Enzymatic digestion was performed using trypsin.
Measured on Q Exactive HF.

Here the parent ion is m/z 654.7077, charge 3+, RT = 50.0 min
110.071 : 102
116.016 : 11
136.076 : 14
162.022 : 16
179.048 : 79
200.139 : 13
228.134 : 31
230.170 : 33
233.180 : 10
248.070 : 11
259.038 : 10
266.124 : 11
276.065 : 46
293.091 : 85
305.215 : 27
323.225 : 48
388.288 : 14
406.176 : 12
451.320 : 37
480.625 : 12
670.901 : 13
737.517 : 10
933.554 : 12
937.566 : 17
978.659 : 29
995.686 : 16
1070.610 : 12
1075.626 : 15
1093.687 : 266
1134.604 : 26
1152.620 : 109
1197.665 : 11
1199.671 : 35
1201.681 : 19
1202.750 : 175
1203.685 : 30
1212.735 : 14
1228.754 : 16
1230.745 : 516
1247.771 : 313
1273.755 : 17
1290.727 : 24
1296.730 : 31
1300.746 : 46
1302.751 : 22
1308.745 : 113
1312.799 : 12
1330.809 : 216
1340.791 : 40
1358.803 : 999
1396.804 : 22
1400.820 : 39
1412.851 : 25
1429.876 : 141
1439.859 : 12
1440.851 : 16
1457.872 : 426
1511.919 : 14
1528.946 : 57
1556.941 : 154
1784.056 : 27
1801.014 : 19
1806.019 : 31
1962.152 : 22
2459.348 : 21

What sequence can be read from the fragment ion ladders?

Precursor record: m/z 654.7077 | charge 3+ | neutral mass 1961.101 Da.

y ladder as read from the C-terminus, with water plus a proton (19.018) as the base:
y1 179.048: +160.030 = C(+57.02)
y2 293.091: +114.043 = N
y3 406.176: +113.085 = L/I
Remaining mass between the last y ion and MH+: 1555.93 = a stretch that the mass alone does not identify

From a start of one proton (1.007), the b ions read from the N-terminal end:
b1 737.517: +736.510 = K(+304.21) with the terminal +304.21
b3 978.659: +241.142 = maybe L/I + Q; order not shown
b4 1093.687: +115.028 = D
b5 1230.745: +137.058 = H
b6 1358.803: +128.058 = Q
b7 1457.872: +99.069 = V
b8 1556.941: +99.069 = V
b10 1784.056: +227.115 = maybe L/I + N, or Q + V; order not shown
The gap from the last b ion to the whole peptide (MH+, less water) is 160.04, which corresponds to C(+57.02)

These steps get as far as (tmtpro)-K(tmtpro)<gap 241.142>DHQVVLNC(cam), leaving the gaps open. Each L may be isoleucine.

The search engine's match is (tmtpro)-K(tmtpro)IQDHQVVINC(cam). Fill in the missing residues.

Gap 241.142 -> IQ (241.143)
Calculated mass 1961.101 Da; observed 1961.101 Da.

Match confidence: near certain, 99%
Matched peaks: [(110.071, "Imm-H"), (179.048, "y1"), (200.139, "QV-CO internal"), (228.134, "QV internal"), (266.124, "HQ internal"), (276.065, "y2-NH3"), (293.091, "y2"), (305.215, "tag ion"), (406.176, "y3"), (670.901, "b6-H2O++"), (737.517, "b1"), (978.659, "b3"), (1093.687, "b4"), (1202.750, "a5"), (1212.735, "b5-H2O"), (1230.745, "b5"), (1330.809, "a6"), (1340.791, "b6-H2O"), (1358.803, "b6"), (1429.876, "a7"), (1439.859, "b7-H2O"), (1440.851, "b7-NH3"), (1457.872, "b7"), (1528.946, "a8"), (1556.941, "b8"), (1784.056, "b10")]